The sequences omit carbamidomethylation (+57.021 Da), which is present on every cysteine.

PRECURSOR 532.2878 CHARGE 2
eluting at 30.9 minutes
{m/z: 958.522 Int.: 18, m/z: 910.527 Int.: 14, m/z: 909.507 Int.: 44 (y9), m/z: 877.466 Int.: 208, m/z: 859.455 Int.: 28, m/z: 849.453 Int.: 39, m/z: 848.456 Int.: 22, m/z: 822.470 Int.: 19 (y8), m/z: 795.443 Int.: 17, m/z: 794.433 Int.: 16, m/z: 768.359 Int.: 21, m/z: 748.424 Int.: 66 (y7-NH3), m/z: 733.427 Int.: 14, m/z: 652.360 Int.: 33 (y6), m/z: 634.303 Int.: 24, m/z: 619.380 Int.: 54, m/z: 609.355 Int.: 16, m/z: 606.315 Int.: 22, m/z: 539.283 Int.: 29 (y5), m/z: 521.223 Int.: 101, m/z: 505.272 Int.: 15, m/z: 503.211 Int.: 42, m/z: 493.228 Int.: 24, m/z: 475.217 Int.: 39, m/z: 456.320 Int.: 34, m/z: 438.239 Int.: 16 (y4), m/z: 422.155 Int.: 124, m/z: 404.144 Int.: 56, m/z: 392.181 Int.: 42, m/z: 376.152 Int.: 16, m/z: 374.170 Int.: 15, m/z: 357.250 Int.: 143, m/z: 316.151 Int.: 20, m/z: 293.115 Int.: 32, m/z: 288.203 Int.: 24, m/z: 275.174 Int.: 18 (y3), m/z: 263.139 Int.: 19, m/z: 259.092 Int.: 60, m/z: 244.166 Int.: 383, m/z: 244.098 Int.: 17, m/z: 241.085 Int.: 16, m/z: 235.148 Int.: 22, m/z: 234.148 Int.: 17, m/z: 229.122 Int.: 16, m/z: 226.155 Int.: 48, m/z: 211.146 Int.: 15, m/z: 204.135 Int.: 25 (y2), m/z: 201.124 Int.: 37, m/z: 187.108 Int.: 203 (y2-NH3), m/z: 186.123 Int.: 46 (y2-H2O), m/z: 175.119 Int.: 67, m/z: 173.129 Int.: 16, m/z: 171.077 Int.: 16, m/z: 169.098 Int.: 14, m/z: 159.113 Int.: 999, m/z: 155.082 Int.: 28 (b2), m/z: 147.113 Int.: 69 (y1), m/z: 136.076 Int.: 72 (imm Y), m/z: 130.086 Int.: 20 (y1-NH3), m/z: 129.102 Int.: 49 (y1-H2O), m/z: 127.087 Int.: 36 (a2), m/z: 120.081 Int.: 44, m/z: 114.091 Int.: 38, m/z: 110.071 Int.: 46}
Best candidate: GPSGLLTYAGK, probability 0.90
Mods: none
Monoisotopic mass: 1062.5710 Da
Bonds covered: 8 of 10
Protein: NADH-cytochrome b5 reductase 1 (CYB5R1, Q3MHW9)
Residues: 148-158
Taxon: Bos taurus
Observed mass: 1062.561 Da

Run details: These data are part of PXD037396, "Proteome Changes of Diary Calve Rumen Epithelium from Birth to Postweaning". The sample material stems from Bos taurus. The sample: strain: Holstein; material: rumen epithelium. Protein digestion was performed with trypsin. Instrument: Q Exactive HF (fragmentation by HCD).